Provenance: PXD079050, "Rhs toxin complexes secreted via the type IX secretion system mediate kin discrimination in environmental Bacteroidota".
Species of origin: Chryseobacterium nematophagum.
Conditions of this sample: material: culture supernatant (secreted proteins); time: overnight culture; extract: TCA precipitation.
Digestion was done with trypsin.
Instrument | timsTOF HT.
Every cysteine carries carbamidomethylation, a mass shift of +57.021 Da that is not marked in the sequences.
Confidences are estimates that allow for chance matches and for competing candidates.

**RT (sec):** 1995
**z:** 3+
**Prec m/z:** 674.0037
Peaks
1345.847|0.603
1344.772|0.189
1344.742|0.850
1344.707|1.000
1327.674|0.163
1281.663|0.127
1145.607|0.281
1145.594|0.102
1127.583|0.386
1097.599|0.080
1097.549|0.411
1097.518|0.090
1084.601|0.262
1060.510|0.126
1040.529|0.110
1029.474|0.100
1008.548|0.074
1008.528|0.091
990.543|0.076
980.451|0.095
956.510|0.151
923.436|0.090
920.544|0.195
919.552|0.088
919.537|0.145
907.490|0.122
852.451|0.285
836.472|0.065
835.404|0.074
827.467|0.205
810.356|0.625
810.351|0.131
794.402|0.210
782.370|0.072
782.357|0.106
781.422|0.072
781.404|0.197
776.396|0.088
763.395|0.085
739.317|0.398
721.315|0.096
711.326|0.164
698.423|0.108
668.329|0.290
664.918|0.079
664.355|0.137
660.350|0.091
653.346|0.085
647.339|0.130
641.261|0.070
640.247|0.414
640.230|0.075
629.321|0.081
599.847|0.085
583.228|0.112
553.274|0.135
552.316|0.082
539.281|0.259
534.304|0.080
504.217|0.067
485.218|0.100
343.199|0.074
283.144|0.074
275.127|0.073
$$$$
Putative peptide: HSTPCGVAIGSTALETYQK
ID confidence: 99%
PTMs: only the fixed ones
Molecular formula: C86H138N24O30S
Theoretical neutral mass: 2018.9731 Da
Intensity explained: 35%
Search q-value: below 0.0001
Source protein: Bifunctional purine biosynthesis protein PurH (purH, A0A3M7LAK7)
Taxon: Chryseobacterium nematophagum
Measured neutral mass: 2018.989 Da
Order not fixed by the main ion series: H1-C5, S11-T12, T16-K19
Fragment matches: y4 = 539.281 | y5 = 668.329 | y6 = 781.404 | y7 = 852.451 | y9 = 1040.529 | y10 = 1097.549 | y12 = 1281.663 | b5 = 583.228 | b6 = 640.247 | b7 = 739.317 | b8 = 810.356 | b9 = 923.436 | b10 = 980.451 | y6-H2O = 763.395 | y7-NH3 = 835.404 | b7-H2O = 721.315 | a7 = 711.326 | a8 = 782.357 | internal PCGVA = 485.218